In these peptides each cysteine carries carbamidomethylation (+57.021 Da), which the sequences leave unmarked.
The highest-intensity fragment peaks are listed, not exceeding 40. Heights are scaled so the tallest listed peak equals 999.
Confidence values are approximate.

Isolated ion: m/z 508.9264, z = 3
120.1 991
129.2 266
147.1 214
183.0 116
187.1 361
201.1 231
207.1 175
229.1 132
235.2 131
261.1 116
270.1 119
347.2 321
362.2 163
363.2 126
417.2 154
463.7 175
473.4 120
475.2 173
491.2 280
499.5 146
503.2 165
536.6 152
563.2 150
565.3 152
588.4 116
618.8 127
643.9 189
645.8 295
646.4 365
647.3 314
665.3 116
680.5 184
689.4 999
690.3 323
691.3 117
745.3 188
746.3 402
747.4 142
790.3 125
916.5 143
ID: FSGRPMCTLLTNK
P(correct): 0.99
Modified residues: only the fixed ones | Molecular formula: C65H109N19O19S2 | Calculated mass: 1523.7589 Da | Mass error: -1.0 ppm | Intensity explained: 44% | Cleavages seen: 7 of 12 | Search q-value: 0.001 | From protein: CCR4-NOT transcription complex subunit 10 (Cnot10, Q8BH15) | Protein's organism: Mus musculus
Ions assigned:
mz,ion
120.1,imm(F)
129.2,y1-H2O
147.1,y1
207.1,a2
235.2,b2
261.1,y2
362.2,y3
475.2,y4
491.2,y8++
503.2,precursor-H2O+++
588.4,y5
645.8,y11++
689.4,y6 or y12++

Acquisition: The sample originates from Mus musculus. Proteins were cut into peptides with trypsin. The instrument was Orbitrap Fusion Lumos, and the fragmentation method was HCD. Fragments were measured at unit resolution, so match them within 0.5 m/z.